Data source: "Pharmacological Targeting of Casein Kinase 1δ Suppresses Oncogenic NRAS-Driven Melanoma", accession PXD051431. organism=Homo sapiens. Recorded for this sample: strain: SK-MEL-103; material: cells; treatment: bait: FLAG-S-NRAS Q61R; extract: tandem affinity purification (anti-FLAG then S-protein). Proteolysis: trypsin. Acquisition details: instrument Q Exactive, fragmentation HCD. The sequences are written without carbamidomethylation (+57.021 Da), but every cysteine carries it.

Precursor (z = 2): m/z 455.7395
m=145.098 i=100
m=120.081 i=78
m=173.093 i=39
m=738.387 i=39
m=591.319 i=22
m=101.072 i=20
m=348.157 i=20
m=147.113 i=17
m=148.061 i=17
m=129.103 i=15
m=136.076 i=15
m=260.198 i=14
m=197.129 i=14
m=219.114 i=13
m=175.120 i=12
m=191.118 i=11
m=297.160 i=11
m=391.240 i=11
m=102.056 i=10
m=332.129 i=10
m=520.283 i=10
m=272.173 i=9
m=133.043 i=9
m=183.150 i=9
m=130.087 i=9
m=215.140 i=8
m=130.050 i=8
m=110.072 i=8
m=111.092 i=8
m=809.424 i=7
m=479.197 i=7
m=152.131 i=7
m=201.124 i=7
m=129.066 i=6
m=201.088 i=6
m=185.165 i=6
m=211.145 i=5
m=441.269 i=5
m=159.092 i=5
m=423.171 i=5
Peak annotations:
m/z 147.11: y1
m/z 260.20: y2
m/z 391.24: y3
m/z 520.28: y4
m/z 591.32: y5
m/z 738.39: y6
m/z 809.42: y7
m/z 173.09: b2
m/z 129.10: y1-H2O
m/z 130.09: y1-NH3
m/z 145.10: a2
m/z 191.12: int. AF-CO
m/z 201.09: int. AE
m/z 219.11: int. AF
m/z 332.13: int. AEM
m/z 348.16: int. FAE
m/z 479.20: int. FAEM
m/z 102.06: immonium E
m/z 120.08: immonium F
Top candidate: TAFAEMLK - 0.99
Chemical formula: C41H67N9O12S
Monoisotopic mass: 909.4630 Da
Matched intensity: 69%
Cleavages seen: 7 of 7
Source protein: Tropomodulin-3 (TMOD3, Q9NYL9)
Protein positions: 245-252
Taxon: Homo sapiens
Residues the ladder does not order: none